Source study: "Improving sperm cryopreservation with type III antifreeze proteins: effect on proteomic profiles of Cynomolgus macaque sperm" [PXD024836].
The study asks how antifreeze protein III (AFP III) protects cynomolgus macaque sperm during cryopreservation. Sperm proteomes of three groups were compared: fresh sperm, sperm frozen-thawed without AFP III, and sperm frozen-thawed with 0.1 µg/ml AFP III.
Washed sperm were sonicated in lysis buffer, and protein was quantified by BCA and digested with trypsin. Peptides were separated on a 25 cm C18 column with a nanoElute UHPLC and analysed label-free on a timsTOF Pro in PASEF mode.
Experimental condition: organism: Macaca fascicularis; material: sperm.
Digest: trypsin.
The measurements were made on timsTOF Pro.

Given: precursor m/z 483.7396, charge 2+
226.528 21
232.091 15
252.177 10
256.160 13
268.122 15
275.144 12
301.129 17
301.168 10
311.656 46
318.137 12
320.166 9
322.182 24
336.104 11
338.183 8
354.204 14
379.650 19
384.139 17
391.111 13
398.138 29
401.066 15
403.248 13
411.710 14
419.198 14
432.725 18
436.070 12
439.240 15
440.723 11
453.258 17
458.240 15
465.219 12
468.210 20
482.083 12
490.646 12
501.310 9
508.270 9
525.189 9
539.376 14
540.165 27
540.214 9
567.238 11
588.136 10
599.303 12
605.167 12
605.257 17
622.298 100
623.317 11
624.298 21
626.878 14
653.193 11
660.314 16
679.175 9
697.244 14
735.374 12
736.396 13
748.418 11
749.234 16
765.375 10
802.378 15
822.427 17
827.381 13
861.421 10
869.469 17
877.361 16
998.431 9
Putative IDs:
#1 SGSLHYFR	85%
#2 something unlisted	15%
Molecular formula: C44H63N13O12 | Error: -7.5 ppm | Matched intensity: 26% | Bond coverage: 4 of 7 | Observed mass: 965.465 Da | Specificity: one end was not made by the enzyme | Order not fixed by the main ion series: S1-G2, H5-Y6, F7-R8
Interpreted peaks: 232.091 b3, 311.656 y4++, 322.182 y2, 411.710 y6++, 468.210 y3-NH3, 622.298 y4, 735.374 y5, 822.427 y6, 861.421 y7-H2O